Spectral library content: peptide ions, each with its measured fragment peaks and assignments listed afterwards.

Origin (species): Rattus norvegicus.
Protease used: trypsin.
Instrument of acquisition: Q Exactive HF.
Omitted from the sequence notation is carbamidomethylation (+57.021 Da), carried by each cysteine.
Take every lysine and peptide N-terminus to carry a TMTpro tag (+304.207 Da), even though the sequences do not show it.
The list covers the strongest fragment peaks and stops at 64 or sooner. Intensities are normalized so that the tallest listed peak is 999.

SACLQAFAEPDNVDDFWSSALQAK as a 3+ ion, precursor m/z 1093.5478
120.0807 159 imm F
136.0756 50
138.0549 149
159.0916 85 imm W
168.0653 59
186.0759 41
204.0865 122
213.0869 39 PD internal
230.1700 73
233.1799 45
242.1501 39 LQ internal
274.0923 49
305.2145 77 intact tag
323.2248 70
327.1298 110 PDN internal
328.1864 97
348.2563 46
392.2461 63 b1
395.2280 55
398.2025 40
426.1981 96 PDNV internal
442.2295 58
451.3198 539 y1
463.2836 59 b2
494.2972 106
522.3569 515 y2
537.2300 47
541.2251 104 PDNVD internal
605.2922 55
623.3142 215 b3
633.3887 80 y3-NH3
650.4154 386 y3
656.2520 181 PDNVDD internal
708.4047 46 a4
736.3976 345 b4
763.4994 311 y4
775.3246 46
803.3213 65
806.4597 59
831.5619 53
834.5369 177 y5
836.4622 40 a5
864.4557 529 b5
907.4988 42 a6
921.5684 230 y6
935.4933 802 b6
960.5633 49
961.5633 380
989.4013 42
1008.6005 381 y7
1054.5698 70 a7
1060.6342 79
1082.5619 507 b7
1153.5991 514 b8
1194.6796 136 y8
1209.7880 104
1254.6453 70 a9
1282.6423 999 b9
1341.7522 50 y9
1454.8538 523
1571.8026 72 y11
1707.8303 103 b13
1996.9941 61 y15
2039.1311 64
Estimated confidence: 99%

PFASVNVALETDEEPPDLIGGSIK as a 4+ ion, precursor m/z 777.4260
110.0713 76
120.0808 191 imm F
136.0757 227
157.1335 61
159.0916 72
175.1189 126
213.0871 120 PD internal
214.1186 128 VN internal
230.1702 101
233.1804 61
243.1340 82 LE internal
303.1779 96
305.2147 136 intact tag
310.1408 418 PPD internal
323.2253 102
326.1693 85 PDL internal
348.2567 110
388.2904 65
423.2241 257 PPDL internal
432.2200 82
451.3201 940 y1
468.2776 79
508.3132 84
536.3077 170 PPDLI internal
539.3151 212
564.4040 246 y2
620.3735 309 b3
632.3683 90
651.4373 135 y3
689.3951 524 b4-H2O
702.3784 203
703.3773 417
707.4059 662 b4
708.4573 222 y4
709.3696 99
719.3718 59
747.4723 62 y5-H2O
765.4800 884 y5
788.4598 470 b5-H2O
806.4733 501 b5
815.4624 176
816.4651 572
838.4130 79
841.4203 56
878.5637 170 y6
920.5163 999 b6
925.4354 60
929.5494 160
952.4557 85
953.4542 155
1019.5848 789 b7
1058.5944 90
1084.4960 154
1090.6219 526 b8
1096.6617 117
1143.6537 61
1185.5426 79
1203.7135 185 b9
1272.5743 147
1282.7675 94 y10-H2O
1300.7808 759 y10
1401.6160 81
2174.2197 91
2331.3477 102
Estimated confidence: 98%